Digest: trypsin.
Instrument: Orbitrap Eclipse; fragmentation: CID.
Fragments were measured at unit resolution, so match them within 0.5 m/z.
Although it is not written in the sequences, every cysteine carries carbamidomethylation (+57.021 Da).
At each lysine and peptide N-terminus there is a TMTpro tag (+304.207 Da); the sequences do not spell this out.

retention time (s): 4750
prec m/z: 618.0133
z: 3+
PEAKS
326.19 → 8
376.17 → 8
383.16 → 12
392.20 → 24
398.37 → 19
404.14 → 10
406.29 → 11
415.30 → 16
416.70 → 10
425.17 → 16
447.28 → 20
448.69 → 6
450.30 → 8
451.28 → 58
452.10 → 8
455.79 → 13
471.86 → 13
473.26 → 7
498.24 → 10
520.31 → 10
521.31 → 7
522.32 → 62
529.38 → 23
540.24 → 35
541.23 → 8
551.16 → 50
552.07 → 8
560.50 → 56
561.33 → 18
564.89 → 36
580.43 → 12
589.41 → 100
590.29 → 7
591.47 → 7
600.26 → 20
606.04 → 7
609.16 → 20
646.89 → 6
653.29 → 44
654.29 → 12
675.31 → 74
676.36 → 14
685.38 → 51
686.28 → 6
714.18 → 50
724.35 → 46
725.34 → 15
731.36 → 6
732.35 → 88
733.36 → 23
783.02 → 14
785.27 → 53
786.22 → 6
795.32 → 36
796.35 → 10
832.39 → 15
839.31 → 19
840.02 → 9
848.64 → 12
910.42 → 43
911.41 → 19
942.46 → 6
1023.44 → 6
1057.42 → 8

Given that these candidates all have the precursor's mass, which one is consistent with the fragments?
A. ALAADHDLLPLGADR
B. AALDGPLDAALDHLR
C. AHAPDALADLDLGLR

The answer is AALDGPLDAALDHLR, option B. Compare the matched b and y ions: 4 for A, 20 for B and 6 for C.

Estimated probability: 0.99
Matched peaks: y3 425.17, y4 540.24, y5 653.29, y6 724.35, y7 795.32, y7²⁺ 398.37, y8 910.42, y8²⁺ 455.79, y9 1023.44, y11²⁺ 589.41, y12²⁺ 646.89, b1 376.17, b2 447.28, b4 675.31, b5 732.35, b7 942.46, b7²⁺ 471.86, b8 1057.42, b8²⁺ 529.38, b9²⁺ 564.89, b10²⁺ 600.26, b12²⁺ 714.18, b13²⁺ 783.02, b14²⁺ 839.31, y11-H2O²⁺ 580.43, b8-H2O²⁺ 520.31, y10²⁺ or b3 560.50, y4 13C 541.23, y5 13C 654.29, b4 13C 676.36, y6 13C 725.34, b5 13C 733.36, y7 13C 796.35, y8 13C 911.41